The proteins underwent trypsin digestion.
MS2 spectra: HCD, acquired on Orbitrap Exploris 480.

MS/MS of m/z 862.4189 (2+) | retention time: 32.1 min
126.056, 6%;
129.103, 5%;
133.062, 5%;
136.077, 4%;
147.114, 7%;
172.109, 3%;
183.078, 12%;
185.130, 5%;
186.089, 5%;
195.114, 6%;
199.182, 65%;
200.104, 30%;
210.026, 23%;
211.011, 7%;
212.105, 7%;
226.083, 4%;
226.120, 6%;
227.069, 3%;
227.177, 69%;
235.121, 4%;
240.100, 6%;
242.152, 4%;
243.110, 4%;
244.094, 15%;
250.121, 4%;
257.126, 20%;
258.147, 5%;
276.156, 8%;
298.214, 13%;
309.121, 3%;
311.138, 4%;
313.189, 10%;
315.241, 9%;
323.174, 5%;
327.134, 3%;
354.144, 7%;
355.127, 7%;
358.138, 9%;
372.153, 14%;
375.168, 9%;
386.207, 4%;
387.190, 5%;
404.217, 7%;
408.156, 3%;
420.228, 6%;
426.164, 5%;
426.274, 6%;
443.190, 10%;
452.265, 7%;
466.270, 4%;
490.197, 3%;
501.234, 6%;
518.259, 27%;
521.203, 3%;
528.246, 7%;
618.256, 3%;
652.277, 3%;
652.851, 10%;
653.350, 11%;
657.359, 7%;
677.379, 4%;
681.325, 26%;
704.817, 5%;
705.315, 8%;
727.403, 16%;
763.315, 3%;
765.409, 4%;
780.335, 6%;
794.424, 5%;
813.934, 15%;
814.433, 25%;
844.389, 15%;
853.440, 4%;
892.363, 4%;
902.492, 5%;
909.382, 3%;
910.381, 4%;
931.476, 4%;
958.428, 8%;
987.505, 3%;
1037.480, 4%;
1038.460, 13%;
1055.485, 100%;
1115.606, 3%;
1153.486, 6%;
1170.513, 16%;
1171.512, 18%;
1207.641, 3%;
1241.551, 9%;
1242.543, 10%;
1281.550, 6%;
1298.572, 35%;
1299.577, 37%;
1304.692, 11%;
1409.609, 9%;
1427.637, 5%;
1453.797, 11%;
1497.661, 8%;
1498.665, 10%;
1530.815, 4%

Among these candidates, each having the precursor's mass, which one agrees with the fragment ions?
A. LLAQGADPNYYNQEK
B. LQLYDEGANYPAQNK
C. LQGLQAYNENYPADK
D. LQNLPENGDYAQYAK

Which one? A, LLAQGADPNYYNQEK.

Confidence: 0.99
Fragment annotation:
147.114: y1 +K
276.156: y2 +E
404.217: y3 +Q
518.259: y4 +N
681.325: y5 +Y
844.389: y6 +Y
958.428: y7 +N
1055.485: y8 +P
528.246: y8 2+
1170.513: y9 +D
1241.551: y10 +A
1298.572: y11 +G
1497.661: y13 +AQ
227.177: b2 +LL
298.214: b3 +A
426.274: b4 +Q
129.103: y1-H2O
258.147: y2-H2O
386.207: y3-H2O
387.190: y3-NH3
501.234: y4-NH3
1037.480: y8-H2O
1038.460: y8-NH3
1153.486: y9-NH3
1281.550: y11-NH3
1409.609: y12-NH3
704.817: y12-H2O 2+
466.270: b5-NH3
199.182: a2
172.109: int. AQ-CO
185.130: int. LA
186.089: int. QG
200.104: int. AQ
212.105: int. PN
243.110: int. NQ
244.094: int. GAD
257.126: int. AQG
313.189: int. LAQ
327.134: int. YY
354.144: int. NQE-H2O
372.153: int. NQE
375.168: int. PNY
490.197: int. DPNY
652.277: int. PNYYN
780.335: int. PNYYNQ
136.077: imm. Y
1171.512: y9 M+1
1299.577: y11 M+1
1498.665: y13 M+1